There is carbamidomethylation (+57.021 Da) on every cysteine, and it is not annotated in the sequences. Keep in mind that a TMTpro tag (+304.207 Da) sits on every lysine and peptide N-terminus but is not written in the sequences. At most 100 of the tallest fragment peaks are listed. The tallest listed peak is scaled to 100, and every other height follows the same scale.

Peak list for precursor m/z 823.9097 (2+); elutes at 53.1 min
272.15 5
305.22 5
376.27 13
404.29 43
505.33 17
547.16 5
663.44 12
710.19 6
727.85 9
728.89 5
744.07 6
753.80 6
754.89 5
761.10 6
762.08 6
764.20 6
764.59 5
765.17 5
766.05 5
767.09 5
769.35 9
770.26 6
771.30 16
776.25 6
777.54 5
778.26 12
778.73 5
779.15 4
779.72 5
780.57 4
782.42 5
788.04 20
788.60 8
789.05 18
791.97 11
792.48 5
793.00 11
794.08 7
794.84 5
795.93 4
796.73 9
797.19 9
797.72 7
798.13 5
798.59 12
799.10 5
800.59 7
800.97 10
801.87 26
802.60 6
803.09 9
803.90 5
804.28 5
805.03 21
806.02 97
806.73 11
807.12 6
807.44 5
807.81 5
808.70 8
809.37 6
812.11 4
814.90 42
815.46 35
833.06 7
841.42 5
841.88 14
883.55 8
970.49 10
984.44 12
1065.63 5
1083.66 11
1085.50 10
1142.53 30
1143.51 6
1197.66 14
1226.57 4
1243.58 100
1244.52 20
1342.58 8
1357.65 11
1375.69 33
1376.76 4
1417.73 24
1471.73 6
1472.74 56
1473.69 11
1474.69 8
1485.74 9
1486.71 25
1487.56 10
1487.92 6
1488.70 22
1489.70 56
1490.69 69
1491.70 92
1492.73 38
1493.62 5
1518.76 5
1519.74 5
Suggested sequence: VTGTYGSLNCN(deam)R 99%
Mods: deamidation on N11; Theoretical neutral mass: 1645.8055 Da; Mass error: -0.4 ppm; Explained intensity: 31%; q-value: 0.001; Protein match: Secreted protein (KY5_7565, A0A291QM91); Residues: 162-173; Species: Streptomyces formicae; Observed mass: 1645.805 Da
Peak assignments: y8 = 984.44, y9 = 1085.50, y10 = 1142.53, y11 = 1243.58, b1 = 404.29, b2 = 505.33, b4 = 663.44, b6 = 883.55, b7 = 970.49, b8 = 1083.66, b9 = 1197.66, b10 = 1357.65, b11 = 1472.74, y2-H2O = 272.15, y4-NH3 = 547.16, y11-NH3 = 1226.57, b8-H2O = 1065.63, a1 = 376.27, a5 = 798.59, parent-H2O 2+ = 814.90, y10 iso1 = 1143.51, y11 iso1 = 1244.52, b11 iso1 = 1473.69

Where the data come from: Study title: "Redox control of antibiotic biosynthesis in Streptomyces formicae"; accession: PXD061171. The sample comes from Streptomyces formicae. Conditions of this sample: material: whole-cell biomass; medium: SFM agar; time: 5 days growth. The digest was prepared with trypsin. Fragmentation by CID; spectra measured on Orbitrap Eclipse. The fragment scans are low resolution (about ±0.5 m/z).